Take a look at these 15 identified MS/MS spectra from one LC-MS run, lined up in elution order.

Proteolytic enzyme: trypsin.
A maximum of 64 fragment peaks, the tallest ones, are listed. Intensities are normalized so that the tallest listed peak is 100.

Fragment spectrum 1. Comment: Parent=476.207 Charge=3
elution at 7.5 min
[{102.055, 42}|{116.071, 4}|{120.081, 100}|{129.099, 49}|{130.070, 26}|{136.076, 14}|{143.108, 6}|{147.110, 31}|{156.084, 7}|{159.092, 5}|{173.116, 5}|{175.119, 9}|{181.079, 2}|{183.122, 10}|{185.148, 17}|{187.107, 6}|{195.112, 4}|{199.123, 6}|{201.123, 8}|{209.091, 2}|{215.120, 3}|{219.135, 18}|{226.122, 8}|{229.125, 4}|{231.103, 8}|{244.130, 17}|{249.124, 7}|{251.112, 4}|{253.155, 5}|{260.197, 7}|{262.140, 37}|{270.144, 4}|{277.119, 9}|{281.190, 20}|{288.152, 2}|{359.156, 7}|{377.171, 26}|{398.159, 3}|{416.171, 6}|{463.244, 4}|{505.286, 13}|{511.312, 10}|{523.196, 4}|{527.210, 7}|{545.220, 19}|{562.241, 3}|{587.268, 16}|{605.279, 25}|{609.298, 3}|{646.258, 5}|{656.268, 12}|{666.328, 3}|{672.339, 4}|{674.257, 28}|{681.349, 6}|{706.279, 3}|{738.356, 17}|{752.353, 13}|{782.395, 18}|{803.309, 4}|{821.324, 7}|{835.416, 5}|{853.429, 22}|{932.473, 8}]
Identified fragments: y1 = 147.110; y2 = 262.140; y3 = 377.171; y5 = 605.279; y6 = 752.353; b2 = 244.130; b3 = 359.156; b4 = 416.171; b5 = 545.220; b6 = 674.257; b7 = 821.324; y5-H2O = 587.268; b2-H2O = 226.122; b5-H2O = 527.210; b7-H2O = 803.309; int. EF-CO = 249.124; int. EF = 277.119; imm E = 102.055; imm F = 120.081
Ranked matches:
1. KDDGEEFEVDDK selected as M+1 | 99%

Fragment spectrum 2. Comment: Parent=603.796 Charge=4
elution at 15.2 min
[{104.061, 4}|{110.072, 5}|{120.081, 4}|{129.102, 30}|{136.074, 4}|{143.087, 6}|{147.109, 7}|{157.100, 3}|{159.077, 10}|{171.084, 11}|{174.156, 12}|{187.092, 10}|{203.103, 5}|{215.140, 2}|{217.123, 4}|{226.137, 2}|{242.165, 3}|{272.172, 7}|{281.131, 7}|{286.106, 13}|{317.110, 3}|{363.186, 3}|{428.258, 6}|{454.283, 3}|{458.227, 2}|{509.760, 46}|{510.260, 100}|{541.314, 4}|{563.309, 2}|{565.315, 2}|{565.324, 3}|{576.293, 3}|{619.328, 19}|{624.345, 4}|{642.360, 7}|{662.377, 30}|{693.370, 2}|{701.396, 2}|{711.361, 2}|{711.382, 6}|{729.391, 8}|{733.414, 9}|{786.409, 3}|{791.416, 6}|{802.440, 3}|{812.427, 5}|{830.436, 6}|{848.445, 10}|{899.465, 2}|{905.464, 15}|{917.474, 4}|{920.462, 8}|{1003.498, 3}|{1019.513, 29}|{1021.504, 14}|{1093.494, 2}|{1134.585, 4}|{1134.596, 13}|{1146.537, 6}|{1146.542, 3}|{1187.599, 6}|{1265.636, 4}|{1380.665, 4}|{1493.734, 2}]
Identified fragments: y2 = 272.172; y4 = 428.258; y5 = 565.324; y6 = 662.377; y7 = 791.416; y8 = 920.462; y9 = 1021.504; y10 = 1134.585; y11 = 1265.636; y12 = 1380.665; b4 = 454.283; b5 = 541.314; b6 = 642.360; b7 = 729.391; b8 = 830.436; b9 = 917.474; b11 = 1146.537; y9-H2O = 1003.498; b6-H2O = 624.345; b7-H2O = 711.382; b8-H2O = 812.427; b9-H2O = 899.465; a7 = 701.396; a8 = 802.440; int. SND = 317.110; imm H = 110.072
Ranked matches:
1. RPSLSTSTSNDMITEEPHGVPR selected as M+1 | 99%

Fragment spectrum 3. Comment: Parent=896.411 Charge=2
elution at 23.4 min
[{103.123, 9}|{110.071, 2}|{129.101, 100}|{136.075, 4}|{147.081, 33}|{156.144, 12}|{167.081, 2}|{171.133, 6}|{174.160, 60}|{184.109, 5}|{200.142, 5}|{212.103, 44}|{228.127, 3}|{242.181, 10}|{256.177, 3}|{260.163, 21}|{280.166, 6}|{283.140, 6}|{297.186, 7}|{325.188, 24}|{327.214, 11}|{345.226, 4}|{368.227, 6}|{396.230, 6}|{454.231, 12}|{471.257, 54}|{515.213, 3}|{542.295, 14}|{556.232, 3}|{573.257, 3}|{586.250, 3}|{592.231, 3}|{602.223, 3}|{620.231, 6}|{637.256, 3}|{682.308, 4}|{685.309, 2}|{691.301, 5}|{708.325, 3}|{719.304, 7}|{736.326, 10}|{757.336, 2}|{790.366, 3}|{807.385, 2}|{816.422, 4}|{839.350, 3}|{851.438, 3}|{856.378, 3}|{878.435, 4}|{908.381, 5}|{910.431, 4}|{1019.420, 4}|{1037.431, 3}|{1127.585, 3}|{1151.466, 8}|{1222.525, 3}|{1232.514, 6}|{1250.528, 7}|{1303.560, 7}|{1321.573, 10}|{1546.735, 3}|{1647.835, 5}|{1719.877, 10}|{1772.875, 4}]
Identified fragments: y2 = 260.163; y4 = 471.257; y5 = 542.295; b7 = 637.256; b8 = 736.326; b10 = 908.381; b11 = 1037.431; b13 = 1151.466; b14 = 1250.528; b15 = 1321.573; y4-NH3 = 454.231; b7-NH3 = 620.231; b8-NH3 = 719.304; b11-H2O = 1019.420; b14-H2O = 1232.514; b15-H2O = 1303.560; int. APN = 283.140; int. PNI = 325.188; imm Y = 136.075
Ranked matches:
1. YGSSAGNVGDEGGVAPNIQ | 90%
Specificity: one end was not made by the enzyme

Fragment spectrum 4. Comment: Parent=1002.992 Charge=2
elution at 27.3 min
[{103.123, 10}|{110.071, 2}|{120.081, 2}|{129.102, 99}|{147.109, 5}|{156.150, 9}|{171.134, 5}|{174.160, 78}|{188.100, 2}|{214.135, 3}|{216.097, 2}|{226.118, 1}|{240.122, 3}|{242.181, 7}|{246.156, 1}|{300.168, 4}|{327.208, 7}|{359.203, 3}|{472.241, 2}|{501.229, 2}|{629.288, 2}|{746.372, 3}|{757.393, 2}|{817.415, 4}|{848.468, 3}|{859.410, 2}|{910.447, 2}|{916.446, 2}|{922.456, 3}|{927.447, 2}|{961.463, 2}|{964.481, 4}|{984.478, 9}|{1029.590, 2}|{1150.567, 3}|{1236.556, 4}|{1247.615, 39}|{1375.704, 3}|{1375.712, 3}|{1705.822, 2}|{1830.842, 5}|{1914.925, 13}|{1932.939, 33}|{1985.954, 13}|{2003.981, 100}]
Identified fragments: y2 = 246.156; y7 = 746.372; y8 = 817.415; y9 = 964.481; y10 = 1150.567; y11 = 1247.615; y12 = 1375.712; y15 = 1705.822; b5 = 501.229; b6 = 629.288; b7 = 757.393; p = 2003.981; imm F = 120.081
Ranked matches:
1. LNADSQKPWFATVNGEAR selected as M+1 | 90%

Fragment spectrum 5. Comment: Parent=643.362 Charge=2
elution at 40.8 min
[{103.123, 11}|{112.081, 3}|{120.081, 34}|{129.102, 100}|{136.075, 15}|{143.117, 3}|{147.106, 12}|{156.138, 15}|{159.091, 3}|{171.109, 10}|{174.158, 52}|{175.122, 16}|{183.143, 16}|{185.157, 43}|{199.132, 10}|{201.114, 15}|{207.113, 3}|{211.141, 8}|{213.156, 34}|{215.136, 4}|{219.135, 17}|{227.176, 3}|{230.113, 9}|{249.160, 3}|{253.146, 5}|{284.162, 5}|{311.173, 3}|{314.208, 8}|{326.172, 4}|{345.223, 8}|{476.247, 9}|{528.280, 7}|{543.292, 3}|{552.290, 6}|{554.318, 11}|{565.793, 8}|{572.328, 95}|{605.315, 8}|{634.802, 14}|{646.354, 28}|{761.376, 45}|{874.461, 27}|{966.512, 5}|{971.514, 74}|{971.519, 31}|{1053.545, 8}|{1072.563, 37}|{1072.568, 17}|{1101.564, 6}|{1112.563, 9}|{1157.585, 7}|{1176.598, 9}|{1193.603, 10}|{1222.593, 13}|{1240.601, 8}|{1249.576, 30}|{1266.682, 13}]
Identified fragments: y1 = 175.122; y4 = 476.247; y6 = 646.354; y7 = 761.376; y8 = 874.461; y9 = 971.514; y10 = 1072.563; b2 = 213.156; b3 = 314.208; y10-NH3 2+ = 528.280; int. PLD = 326.172
Ranked matches:
1. IVTPLDGITAER selected as M+1 | 99%

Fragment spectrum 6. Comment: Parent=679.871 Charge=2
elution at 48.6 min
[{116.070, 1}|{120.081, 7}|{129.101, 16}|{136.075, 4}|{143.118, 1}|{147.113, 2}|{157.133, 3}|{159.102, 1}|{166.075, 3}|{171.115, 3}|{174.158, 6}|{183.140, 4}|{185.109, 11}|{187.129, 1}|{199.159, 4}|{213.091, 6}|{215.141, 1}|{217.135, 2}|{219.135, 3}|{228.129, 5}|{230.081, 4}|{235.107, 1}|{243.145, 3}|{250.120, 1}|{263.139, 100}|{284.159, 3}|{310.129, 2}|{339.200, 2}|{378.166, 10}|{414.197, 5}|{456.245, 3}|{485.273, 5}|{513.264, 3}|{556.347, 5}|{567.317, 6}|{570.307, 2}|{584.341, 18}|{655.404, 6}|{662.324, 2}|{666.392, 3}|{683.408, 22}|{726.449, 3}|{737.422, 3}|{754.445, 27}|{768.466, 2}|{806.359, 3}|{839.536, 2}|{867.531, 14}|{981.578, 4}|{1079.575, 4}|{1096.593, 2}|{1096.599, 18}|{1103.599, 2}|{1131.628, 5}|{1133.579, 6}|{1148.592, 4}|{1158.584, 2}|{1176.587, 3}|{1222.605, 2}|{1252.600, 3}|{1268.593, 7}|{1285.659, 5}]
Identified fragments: y2 = 263.139; y3 = 378.166; b2 = 243.145; b4 = 485.273; b5 = 584.341; b6 = 683.408; b7 = 754.445; b8 = 867.531; b9 = 981.578; b10 = 1096.599; b3-NH3 = 339.200; b5-NH3 = 567.317; b7-NH3 = 737.422; b10-NH3 = 1079.575; a5 = 556.347; a7 = 726.449; a8 = 839.536; int. VA-CO = 143.118; int. VA = 171.115; int. AIND = 414.197; int. NIEV = 456.245; imm F = 120.081
Ranked matches:
1. KNIEVVAINDPF | 99%
Specificity: one end was not made by the enzyme

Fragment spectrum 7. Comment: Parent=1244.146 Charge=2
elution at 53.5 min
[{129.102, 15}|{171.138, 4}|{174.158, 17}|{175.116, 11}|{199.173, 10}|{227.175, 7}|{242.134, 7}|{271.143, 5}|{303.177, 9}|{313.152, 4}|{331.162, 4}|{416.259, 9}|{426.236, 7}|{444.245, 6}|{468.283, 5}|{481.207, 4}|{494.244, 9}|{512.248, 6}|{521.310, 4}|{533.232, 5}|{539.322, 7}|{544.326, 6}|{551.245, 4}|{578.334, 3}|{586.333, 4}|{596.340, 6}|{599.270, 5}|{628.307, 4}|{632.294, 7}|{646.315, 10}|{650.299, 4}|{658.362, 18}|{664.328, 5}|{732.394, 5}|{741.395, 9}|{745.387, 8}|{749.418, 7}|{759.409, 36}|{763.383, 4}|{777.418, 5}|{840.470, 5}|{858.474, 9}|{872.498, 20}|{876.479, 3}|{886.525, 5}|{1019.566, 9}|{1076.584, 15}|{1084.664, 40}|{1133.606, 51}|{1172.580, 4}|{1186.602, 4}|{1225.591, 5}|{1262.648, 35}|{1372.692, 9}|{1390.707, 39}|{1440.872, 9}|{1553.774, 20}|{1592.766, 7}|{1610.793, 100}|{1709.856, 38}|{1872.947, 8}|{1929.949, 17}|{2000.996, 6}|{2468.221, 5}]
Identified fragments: y1 = 175.116; y2 = 303.177; y3 = 416.259; y4 = 544.326; y5 = 658.362; y6 = 759.409; y7 = 872.498; y8 = 1019.566; y9 = 1076.584; y10 = 1133.606; y11 = 1262.648; y12 = 1390.707; y13 = 1553.774; y14 = 1610.793; y15 = 1709.856; y16 = 1872.947; y17 = 1929.949; y18 = 2000.996; b2 = 227.175; b8 = 777.418; b9 = 876.479; y6-H2O = 741.395; y12-H2O = 1372.692; y14-H2O = 1592.766; b5-H2O = 468.283; b6-H2O = 539.322; b7-H2O = 596.340; b9-H2O = 858.474; a8 = 749.418; int. GTTA = 331.162
Ranked matches:
1. LLGTTAGYVGYQEGGFLTNQLQR selected as M+1 | 99%

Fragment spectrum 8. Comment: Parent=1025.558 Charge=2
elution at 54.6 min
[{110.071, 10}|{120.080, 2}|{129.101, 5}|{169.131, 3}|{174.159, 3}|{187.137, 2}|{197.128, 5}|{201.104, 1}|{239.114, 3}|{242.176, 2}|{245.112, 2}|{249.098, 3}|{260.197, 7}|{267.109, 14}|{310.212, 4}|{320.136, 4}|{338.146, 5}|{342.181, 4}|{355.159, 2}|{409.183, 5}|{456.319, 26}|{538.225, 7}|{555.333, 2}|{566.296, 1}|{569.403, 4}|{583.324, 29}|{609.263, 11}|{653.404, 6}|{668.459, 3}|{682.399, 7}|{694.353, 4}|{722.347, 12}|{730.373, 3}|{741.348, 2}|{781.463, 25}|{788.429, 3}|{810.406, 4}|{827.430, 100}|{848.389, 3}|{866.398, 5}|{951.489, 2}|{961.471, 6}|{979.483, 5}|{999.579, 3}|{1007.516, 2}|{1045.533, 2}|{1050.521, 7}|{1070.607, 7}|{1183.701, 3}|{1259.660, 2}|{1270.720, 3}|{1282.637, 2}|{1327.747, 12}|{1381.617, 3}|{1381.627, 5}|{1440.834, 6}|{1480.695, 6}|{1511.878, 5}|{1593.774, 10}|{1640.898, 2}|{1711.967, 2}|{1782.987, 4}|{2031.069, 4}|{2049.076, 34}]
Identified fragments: y2 = 260.197; y4 = 456.319; y5 = 569.403; y9 = 999.579; y10 = 1070.607; y11 = 1183.701; y12 = 1270.720; y13 = 1327.747; y14 = 1440.834; y15 = 1511.878; y16 = 1640.898; y17 = 1711.967; y18 = 1782.987; b2 = 267.109; b3 = 338.146; b4 = 409.183; b5 = 538.225; b6 = 609.263; b7 = 722.347; b9 = 866.398; b10 = 979.483; b11 = 1050.521; b14 = 1381.627; b15 = 1480.695; b16 = 1593.774; y1-H2O = 129.101; b2-H2O = 249.098; b3-H2O = 320.136; b9-H2O = 848.389; b10-H2O = 961.471; a2 = 239.114; a7 = 694.353; a10 = 951.489; p = 2049.076; int. PV = 197.128; int. VLP = 310.212; imm H = 110.071
Ranked matches:
1. HEAAEALGSIATDDVLPVLK selected as M+1 | 90%

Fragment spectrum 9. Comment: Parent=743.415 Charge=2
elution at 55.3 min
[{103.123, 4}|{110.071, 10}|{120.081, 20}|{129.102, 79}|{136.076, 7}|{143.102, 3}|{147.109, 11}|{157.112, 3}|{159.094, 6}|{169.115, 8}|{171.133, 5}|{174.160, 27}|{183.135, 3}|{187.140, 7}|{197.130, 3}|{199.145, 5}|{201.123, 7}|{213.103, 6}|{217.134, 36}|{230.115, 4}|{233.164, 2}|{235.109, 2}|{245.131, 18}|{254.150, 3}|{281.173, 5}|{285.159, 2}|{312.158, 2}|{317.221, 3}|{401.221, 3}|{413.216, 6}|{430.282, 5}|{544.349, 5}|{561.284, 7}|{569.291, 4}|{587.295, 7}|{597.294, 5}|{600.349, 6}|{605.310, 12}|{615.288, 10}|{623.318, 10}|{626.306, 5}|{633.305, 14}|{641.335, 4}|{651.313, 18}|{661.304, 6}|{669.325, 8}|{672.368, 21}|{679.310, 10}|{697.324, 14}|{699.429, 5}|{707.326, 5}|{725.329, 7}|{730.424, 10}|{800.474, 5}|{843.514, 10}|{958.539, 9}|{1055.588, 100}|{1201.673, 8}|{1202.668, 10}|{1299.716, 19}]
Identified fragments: y3 = 317.221; y5 = 544.349; y6 = 730.424; y7 = 843.514; y8 = 958.539; y9 = 1055.588; y10 = 1202.668; y11 = 1299.716; y1-H2O = 129.102; b4-NH3 = 413.216; int. NLG = 285.159; imm F = 120.081; imm W = 159.094
Ranked matches:
1. GKPFPDIWNLGLK selected as M+1 | 99%

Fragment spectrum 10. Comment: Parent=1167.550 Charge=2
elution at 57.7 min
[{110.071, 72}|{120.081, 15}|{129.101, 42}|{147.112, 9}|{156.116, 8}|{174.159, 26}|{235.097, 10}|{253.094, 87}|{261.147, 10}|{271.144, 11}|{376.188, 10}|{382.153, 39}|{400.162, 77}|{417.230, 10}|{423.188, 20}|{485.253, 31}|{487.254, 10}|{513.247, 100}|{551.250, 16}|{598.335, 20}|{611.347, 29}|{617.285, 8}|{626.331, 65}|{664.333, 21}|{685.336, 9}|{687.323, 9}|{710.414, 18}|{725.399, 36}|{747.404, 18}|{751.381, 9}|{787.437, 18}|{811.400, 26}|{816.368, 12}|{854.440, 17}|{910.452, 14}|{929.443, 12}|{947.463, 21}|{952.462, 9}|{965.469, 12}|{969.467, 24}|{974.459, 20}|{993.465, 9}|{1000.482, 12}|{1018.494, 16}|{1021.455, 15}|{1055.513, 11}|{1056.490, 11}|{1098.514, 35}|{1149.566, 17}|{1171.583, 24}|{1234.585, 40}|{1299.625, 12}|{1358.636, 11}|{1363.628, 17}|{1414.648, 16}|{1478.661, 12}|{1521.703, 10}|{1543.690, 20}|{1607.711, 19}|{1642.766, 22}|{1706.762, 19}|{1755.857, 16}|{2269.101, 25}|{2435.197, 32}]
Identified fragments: y1 = 147.112; y3 = 423.188; y4 = 551.250; y5 = 664.333; y6 = 811.400; y7 = 974.459; y9 = 1234.585; y10 = 1363.628; y11 = 1478.661; y12 = 1607.711; y13 = 1706.762; b2 = 253.094; b3 = 400.162; b4 = 513.247; b5 = 626.331; b6 = 725.399; b7 = 854.440; b8 = 969.467; b9 = 1098.514; b11 = 1358.636; b12 = 1521.703; y1-H2O = 129.101; y4-CH4SO = 487.254; y6-CH4SO = 747.404; y10-CH4SO = 1299.625; y11-CH4SO = 1414.648; y12-CH4SO = 1543.690; y13-CH4SO = 1642.766; y14-CH4SO = 1755.857; b3-H2O = 382.153; a4 = 485.253; a5 = 598.335; int. DFI = 376.188; imm H = 110.071; imm F = 120.081
Ranked matches:
1. HDFIIVEDEPYYFLQM(+15.99)EK selected as M+2 | 99%

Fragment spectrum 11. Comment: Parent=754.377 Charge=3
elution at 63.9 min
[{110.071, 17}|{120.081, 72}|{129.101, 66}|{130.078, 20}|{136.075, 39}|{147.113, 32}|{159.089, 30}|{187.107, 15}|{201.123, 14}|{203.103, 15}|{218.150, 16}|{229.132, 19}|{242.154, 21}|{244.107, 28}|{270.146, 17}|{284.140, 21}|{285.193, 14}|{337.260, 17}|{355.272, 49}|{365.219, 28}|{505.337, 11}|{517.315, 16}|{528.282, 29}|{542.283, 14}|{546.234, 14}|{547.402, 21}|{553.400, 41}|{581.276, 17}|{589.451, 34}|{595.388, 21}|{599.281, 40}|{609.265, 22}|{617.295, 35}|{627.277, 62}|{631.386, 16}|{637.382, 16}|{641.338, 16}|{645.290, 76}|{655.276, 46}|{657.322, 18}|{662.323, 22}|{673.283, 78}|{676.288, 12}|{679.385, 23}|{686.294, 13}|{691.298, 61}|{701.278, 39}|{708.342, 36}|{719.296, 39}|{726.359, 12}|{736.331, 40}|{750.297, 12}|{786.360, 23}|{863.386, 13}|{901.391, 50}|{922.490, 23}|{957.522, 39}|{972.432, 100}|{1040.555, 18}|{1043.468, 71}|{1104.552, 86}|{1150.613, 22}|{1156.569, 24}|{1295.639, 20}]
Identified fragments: y1 = 147.113; y2 = 218.150; y3 = 365.219; y4 = 528.282; y5 = 657.322; y6 = 786.360; y7 = 901.391; y8 = 972.432; y9 = 1043.468; b3 = 355.272; b8 = 957.522; b9 = 1104.552; y1-H2O = 129.101; y2-NH3 = 201.123; b3-H2O = 337.260; b9-CH4SO = 1040.555; int. PWFD = 546.234; int. PWFDGM(+15.99) = 750.297; imm F = 120.081; imm Y = 136.075; imm W = 159.089
Ranked matches:
1. KLLPWFDGM(+15.99)LAADEEYFAK selected as M+1 | 95%

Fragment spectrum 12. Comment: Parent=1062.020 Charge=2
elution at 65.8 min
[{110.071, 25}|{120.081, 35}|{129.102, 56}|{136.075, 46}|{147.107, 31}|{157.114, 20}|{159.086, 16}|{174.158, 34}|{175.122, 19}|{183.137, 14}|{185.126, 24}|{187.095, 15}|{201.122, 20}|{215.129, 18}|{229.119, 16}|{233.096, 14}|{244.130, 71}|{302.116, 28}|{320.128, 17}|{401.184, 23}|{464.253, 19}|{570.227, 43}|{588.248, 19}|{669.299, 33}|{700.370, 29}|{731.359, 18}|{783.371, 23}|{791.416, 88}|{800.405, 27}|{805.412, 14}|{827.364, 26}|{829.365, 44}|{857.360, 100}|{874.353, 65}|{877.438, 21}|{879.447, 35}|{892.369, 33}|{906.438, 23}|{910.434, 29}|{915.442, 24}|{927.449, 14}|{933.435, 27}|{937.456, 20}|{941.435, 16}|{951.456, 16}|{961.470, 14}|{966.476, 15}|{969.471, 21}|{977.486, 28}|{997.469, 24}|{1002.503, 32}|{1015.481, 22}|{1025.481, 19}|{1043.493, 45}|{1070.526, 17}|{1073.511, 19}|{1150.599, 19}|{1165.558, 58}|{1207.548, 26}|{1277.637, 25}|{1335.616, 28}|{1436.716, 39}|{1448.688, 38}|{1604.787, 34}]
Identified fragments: y4 = 464.253; y7 = 791.416; y8 = 906.438; y9 = 977.486; y11 = 1207.548; y12 = 1335.616; y13 = 1448.688; y15 = 1604.787; b2 = 233.096; b3 = 320.128; y1-H2O = 129.102; b3-H2O = 302.116; b4-H2O = 401.184
Ranked matches:
1. TMSVVGVLQDDADPMVSVMK selected as M+1 | 99%

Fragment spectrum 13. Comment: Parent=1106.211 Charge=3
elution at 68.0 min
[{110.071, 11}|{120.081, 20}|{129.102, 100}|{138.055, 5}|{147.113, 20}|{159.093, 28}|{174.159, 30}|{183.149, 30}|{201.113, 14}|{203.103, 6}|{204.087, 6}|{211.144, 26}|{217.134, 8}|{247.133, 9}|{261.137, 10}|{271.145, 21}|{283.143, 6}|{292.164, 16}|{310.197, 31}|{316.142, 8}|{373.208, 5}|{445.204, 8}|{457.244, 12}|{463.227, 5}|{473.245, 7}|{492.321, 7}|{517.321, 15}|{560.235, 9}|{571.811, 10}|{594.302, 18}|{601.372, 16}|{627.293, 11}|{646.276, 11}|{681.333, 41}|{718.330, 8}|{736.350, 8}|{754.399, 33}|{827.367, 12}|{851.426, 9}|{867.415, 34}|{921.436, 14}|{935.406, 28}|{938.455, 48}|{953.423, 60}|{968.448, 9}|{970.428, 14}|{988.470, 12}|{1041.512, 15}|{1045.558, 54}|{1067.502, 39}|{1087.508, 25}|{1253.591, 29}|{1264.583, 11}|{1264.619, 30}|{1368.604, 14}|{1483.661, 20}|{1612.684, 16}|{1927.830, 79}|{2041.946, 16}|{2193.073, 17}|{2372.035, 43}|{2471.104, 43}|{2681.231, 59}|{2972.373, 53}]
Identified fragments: y1 = 147.113; y3 = 457.244; y4 = 594.302; y5 = 681.333; y6 = 867.415; y7 = 938.455; y8 = 1067.502; y9 = 1253.591; y9 2+ = 627.293; y10 = 1368.604; y12 = 1612.684; y15 = 1927.830; y19 = 2372.035; y20 = 2471.104; y22 = 2681.231; y24 = 2972.373; y1-H2O = 129.102; y7-NH3 = 921.436; int. PI-CO = 183.149; int. PI = 211.144; int. PFAED = 560.235; imm H = 110.071; imm F = 120.081; imm W = 159.093
Ranked matches:
1. LVEKYPIVSIEDPFAEDDWEAWSHFYK selected as M+3 | 90%

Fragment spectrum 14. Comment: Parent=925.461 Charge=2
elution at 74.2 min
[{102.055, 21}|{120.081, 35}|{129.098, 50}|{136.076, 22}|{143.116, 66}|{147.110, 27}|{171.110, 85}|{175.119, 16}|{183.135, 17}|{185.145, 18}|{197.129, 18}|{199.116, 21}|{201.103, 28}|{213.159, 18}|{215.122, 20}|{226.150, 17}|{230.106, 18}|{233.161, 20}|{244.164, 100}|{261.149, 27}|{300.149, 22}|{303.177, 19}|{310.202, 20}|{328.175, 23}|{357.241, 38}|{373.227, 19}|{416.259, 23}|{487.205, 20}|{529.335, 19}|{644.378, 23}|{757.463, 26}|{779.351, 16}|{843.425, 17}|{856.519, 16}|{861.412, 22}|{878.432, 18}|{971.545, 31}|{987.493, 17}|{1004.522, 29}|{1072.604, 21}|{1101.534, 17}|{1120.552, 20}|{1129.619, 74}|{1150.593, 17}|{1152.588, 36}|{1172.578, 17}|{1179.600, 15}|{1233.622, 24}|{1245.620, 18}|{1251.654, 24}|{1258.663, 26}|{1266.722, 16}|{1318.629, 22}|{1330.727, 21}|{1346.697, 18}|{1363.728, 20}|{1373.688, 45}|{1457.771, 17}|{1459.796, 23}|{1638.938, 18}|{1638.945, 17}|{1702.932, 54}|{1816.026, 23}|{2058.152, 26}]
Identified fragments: y1 = 175.119; y3 = 303.177; y4 = 416.259; y5 = 529.335; y6 = 644.378; y7 = 757.463; y8 = 856.519; y9 = 971.545; y10 = 1072.604; y11 = 1129.619; y12 = 1258.663; y13 = 1373.688; imm E = 102.055
Ranked matches:
1. VDLM(+15.99)DEGTDVIDILAGR selected as M+2 | 99%

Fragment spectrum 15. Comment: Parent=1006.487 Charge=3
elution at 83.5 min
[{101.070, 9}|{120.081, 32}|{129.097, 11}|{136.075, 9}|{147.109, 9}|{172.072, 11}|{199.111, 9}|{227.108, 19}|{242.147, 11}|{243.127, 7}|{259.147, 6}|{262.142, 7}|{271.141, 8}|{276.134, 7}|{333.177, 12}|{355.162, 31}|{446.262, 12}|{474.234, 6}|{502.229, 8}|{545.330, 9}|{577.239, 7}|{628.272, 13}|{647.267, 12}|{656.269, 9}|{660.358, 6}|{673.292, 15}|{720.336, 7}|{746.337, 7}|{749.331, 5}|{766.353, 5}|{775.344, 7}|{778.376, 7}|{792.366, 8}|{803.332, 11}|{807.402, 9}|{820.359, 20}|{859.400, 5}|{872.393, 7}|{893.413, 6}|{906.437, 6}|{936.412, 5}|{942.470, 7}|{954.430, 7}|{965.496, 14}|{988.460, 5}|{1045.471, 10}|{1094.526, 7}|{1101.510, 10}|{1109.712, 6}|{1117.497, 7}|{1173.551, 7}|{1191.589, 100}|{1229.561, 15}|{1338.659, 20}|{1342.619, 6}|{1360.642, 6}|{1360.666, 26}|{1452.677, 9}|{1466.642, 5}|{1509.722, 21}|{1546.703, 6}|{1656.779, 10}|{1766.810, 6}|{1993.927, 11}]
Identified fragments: y6 = 778.376; y7 = 906.437; y12 = 1360.666; y14 = 1546.703; b2 = 172.072; b3 = 271.141; b7 = 766.353; b9 = 954.430; b7-NH3 = 749.331; b9-H2O = 936.412; imm Q = 101.070; imm F = 120.081; imm Y = 136.075
Ranked matches:
1. GNVFANYSTGSILFGEPATNAQHSFFQL | 90%
Specificity: one end was not made by the enzyme